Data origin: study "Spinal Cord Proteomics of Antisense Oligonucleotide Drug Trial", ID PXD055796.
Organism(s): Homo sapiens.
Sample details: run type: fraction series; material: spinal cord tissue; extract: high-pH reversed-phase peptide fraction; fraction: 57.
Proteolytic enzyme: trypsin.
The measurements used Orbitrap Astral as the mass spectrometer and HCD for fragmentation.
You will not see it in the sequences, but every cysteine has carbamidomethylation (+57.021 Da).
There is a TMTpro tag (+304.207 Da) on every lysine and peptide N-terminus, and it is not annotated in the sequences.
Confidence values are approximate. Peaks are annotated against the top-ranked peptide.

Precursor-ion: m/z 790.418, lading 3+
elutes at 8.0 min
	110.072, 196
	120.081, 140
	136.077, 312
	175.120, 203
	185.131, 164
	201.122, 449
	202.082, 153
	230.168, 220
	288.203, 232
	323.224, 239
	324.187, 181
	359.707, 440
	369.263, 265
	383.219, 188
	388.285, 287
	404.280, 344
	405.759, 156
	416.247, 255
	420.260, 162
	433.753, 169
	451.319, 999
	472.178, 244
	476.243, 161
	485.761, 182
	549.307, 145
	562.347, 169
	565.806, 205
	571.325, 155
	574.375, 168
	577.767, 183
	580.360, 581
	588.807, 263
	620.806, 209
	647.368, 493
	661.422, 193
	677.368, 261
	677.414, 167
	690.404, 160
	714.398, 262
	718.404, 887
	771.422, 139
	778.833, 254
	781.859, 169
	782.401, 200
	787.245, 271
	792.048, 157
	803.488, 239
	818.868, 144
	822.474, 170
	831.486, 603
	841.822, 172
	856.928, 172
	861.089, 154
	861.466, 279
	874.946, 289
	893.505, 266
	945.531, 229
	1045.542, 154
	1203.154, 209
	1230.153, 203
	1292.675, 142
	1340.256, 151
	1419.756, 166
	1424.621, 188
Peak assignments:
b1	404.28
y1	451.32
y2-H2O	562.35
y2	580.36
b3	647.37
y3-H2O	690.40
b4	718.40
a5	803.49
y4	822.47
b5	831.49
y5	893.51
b6	945.53
Possible identities:
* VENALNSIDSEANQEK - confident
Chemical formula: C87[13C]14H167N23[15N]4O37 | Monoisotopic mass: 2368.2367 Da | Intensity explained: 32% | Bonds covered: 9 of 15 | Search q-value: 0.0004 | Taxon: Homo sapiens | Order not fixed by the main ion series: E2-N3, S7-E11, N13-Q14